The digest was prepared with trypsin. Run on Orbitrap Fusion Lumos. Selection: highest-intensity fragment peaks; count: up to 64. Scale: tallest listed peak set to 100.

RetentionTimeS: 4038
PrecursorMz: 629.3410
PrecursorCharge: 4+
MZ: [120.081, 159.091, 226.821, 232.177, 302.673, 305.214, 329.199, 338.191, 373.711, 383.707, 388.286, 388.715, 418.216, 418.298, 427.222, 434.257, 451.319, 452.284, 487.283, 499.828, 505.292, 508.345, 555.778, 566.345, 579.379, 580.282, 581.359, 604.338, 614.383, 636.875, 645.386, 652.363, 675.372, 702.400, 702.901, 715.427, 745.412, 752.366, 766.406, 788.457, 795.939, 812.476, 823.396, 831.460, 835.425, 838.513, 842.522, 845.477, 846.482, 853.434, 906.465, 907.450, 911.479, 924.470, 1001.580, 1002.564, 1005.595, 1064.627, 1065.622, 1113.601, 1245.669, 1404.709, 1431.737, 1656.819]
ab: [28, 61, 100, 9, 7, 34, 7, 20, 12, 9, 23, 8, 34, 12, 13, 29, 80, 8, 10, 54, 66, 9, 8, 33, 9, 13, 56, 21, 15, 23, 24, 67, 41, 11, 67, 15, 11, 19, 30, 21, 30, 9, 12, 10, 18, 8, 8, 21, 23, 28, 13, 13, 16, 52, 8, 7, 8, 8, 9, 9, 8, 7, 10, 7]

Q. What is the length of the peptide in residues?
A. Length: 13 residues.

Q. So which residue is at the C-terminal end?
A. K, lysine.

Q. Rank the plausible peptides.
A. (tmtpro)-EAFNSAWDQYK(tmtpro)DK(tmtpro) (confident, 99%)

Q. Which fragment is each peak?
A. 451.319 = y1 | 566.345 = y2 | 499.828 = y3++ | 581.359 = y4++ | 645.386 = y5++ | 702.901 = y6++ | 795.939 = y7++ | 831.460 = y8++ | 434.257 = b1 | 505.292 = b2 | 652.363 = b3 | 766.406 = b4 | 853.434 = b5 | 924.470 = b6 | 636.875 = y5-NH3++ | 487.283 = b2-H2O | 835.425 = b5-H2O | 906.465 = b6-H2O | 907.450 = b6-NH3 | 120.081 = imm. F | 159.091 = imm. W | 305.214 = tag ion

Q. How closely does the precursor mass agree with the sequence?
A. Theoretical m/z = 629.3416, thus error = -0.9 ppm.